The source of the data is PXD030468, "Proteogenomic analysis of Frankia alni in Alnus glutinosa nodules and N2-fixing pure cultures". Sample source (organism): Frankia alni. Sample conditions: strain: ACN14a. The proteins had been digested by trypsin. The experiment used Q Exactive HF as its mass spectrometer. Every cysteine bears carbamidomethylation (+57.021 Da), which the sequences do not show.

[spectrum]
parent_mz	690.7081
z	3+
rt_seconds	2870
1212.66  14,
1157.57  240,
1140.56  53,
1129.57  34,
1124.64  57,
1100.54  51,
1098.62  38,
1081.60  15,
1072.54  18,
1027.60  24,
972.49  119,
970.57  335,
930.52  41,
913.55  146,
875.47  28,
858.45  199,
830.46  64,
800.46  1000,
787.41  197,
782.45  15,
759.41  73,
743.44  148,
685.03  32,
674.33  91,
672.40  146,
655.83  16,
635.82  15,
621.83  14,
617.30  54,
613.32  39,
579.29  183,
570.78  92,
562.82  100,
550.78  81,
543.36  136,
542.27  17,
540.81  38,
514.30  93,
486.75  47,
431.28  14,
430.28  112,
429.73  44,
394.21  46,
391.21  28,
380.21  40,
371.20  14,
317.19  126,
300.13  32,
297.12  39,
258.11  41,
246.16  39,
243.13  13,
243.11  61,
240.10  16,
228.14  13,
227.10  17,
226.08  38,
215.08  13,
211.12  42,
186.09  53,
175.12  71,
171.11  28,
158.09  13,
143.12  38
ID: ARYPEGLANQGIGAELIAAR
Posterior probability: 99%
Runners-up: none close
Modifications: none
Formula: C90H148N28O28
Error: +0.3 ppm
Bond coverage: 17 of 19
Interpreted peaks: 143.12 is int GL-CO, 158.09 is y1-NH3, 171.11 is int GL, 175.12 is y1, 186.09 is int AN, 211.12 is b2-NH3, 227.10 is int PE, 228.14 is b2, 240.10 is int GAE-H2O, 243.11 is int NQ, 243.13 is int EL, 246.16 is y2, 258.11 is int GAE, 300.13 is int NQG, 317.19 is y3, 391.21 is b3, 394.21 is b7++, 429.73 is b8++, 430.28 is y4, 486.75 is b9++, 540.81 is y11-H2O++, 542.27 is b10-NH3++, 543.36 is y5, 550.78 is b10++, 570.78 is b11-NH3++, 579.29 is b11++, 617.30 is b5, 635.82 is b12++, 655.83 is b13-NH3++, 672.40 is y6, 674.33 is b6, 685.03 is p-NH3+++, 743.44 is y7, 759.41 is a7, 782.45 is y8-H2O, 787.41 is b7, 800.46 is y8, 830.46 is a8, 858.45 is b8, 913.55 is y9, 970.57 is y10, 972.49 is b9, 1081.60 is y11-NH3, 1098.62 is y11, 1100.54 is b10, 1129.57 is a11, 1140.56 is b11-NH3, 1157.57 is b11, 1212.66 is y12